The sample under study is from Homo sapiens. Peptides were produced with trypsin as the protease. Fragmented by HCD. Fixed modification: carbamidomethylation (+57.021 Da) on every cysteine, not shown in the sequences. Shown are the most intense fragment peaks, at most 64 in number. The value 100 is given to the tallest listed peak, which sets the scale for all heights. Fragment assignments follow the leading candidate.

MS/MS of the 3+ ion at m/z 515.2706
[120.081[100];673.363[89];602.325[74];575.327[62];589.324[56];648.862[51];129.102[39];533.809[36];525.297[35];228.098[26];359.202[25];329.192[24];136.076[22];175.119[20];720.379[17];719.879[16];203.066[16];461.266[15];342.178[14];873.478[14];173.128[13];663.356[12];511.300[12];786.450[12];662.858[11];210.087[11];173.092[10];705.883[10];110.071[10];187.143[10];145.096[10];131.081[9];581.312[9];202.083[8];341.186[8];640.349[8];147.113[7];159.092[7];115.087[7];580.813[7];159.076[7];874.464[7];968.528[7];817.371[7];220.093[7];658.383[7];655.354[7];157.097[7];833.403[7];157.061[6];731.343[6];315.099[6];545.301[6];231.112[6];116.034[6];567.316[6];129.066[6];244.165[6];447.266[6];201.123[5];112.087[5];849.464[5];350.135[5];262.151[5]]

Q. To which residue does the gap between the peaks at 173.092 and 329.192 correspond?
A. Gap of 156.100 observed, consistent with residue mass 156.101 for arginine (R).

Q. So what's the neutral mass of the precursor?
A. The neutral mass is 1542.790 Da, from (m/z − 1.00728) × 3.

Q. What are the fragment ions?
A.
- imm(F), 120.08
- b10^2+, 589.32
- b9^2+, 525.30
- b3, 329.19
- b12^2+ M+1, 720.38
- b12^2+, 719.88
- y2-NH3, 203.07
- b8^2+, 461.27
- b11^2+ M+1, 663.36
- b11^2+, 662.86
- b2, 173.09
- a2, 145.10
- b10-NH3^2+ M+1, 581.31
- y2-H2O, 202.08
- b10-NH3^2+, 580.81
- y2, 220.09
- imm(R-NH3), 112.09
- y3-NH3, 350.14
- b5^2+, 262.15

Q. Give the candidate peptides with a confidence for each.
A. TARPPLREQQFNS (prob. 99%)

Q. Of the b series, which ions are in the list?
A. b2, b3, b5, b8, b9, b10, b11 and b12.

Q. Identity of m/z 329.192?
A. The peak at m/z 329.192 is assigned to b3, which represents the first 3 residues (TAR), charge 1+.

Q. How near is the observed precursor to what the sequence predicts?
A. The theoretical m/z is 515.2707, which gives an error of -0.2 ppm.

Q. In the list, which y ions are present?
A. y2.